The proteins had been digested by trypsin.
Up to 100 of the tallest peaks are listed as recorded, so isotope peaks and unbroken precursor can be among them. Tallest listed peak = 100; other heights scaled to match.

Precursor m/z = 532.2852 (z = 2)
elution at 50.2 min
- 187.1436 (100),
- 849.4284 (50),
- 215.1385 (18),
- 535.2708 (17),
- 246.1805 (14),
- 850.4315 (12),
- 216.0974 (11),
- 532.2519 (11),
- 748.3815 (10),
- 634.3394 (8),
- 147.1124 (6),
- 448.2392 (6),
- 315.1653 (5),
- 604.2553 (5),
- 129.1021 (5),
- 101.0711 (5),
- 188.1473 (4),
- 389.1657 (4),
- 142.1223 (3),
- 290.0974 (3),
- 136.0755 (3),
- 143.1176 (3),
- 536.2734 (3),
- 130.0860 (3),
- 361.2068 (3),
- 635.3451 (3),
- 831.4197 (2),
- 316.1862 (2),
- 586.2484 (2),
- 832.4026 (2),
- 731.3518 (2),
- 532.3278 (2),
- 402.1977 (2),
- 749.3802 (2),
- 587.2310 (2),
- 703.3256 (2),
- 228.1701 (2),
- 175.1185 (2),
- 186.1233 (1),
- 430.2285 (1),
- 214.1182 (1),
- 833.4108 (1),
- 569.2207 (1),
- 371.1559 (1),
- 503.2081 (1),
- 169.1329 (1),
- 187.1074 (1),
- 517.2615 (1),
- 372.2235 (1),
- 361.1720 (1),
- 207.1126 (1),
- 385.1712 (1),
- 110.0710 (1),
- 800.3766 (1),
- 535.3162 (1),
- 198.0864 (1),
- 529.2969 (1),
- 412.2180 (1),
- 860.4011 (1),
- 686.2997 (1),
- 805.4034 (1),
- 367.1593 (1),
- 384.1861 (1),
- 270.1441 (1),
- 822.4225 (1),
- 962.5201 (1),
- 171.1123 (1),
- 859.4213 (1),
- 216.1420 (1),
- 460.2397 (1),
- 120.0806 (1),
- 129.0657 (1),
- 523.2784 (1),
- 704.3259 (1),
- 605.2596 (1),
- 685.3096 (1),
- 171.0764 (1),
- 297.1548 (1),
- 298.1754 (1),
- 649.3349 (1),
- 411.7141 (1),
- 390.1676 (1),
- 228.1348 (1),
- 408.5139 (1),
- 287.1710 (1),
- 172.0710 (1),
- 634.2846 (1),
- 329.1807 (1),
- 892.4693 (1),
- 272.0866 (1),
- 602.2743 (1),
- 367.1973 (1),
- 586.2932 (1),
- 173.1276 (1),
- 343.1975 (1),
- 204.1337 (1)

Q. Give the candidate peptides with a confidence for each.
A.
1. TITNVSSDVK (confidence 99%)

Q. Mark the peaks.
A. 129.1021 (y_1-H2O) | 130.0860 (y_1-NH3) | 147.1124 (y_1) | 186.1233 (internal-NV-CO) | 187.1074 (internal-VS) | 187.1436 (a_2) | 188.1473 (a_2 iso1) | 198.0864 (internal-TN-H2O) | 214.1182 (internal-NV) | 215.1385 (b_2) | 216.0974 (internal-TN) | 216.1420 (b_2 iso1) | 228.1701 (y_2-H2O) | 246.1805 (y_2) | 272.0866 (internal-SSD-H2O) | 290.0974 (internal-SSD) | 297.1548 (internal-TNV-H2O) | 298.1754 (b_3-H2O) | 315.1653 (internal-TNV) | 316.1862 (b_3) | 329.1807 (internal-ITN) | 343.1975 (y_3-H2O) | 361.2068 (y_3) | 389.1657 (internal-VSSD) | 390.1676 (internal-VSSD iso1) | 402.1977 (internal-TNVS) | 412.2180 (b_4-H2O) | 430.2285 (b_4) | 448.2392 (y_4) | 517.2615 (y_5-H2O) | 523.2784 (parent-H2O²⁺) | 529.2969 (b_5) | 535.2708 (y_5) | 536.2734 (y_5 iso1) | 634.3394 (y_6) | 635.3451 (y_6 iso1) | 731.3518 (y_7-NH3) | 748.3815 (y_7) | 749.3802 (y_7 iso1) | 800.3766 (b_8-H2O) | 831.4197 (y_8-H2O) | 832.4026 (y_8-NH3) | 833.4108 (y_8-NH3 iso1) | 849.4284 (y_8) | 850.4315 (y_8 iso1) | 962.5201 (y_9)

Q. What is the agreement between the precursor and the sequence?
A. Calculated m/z 532.2851 implies an error of +0.1 ppm.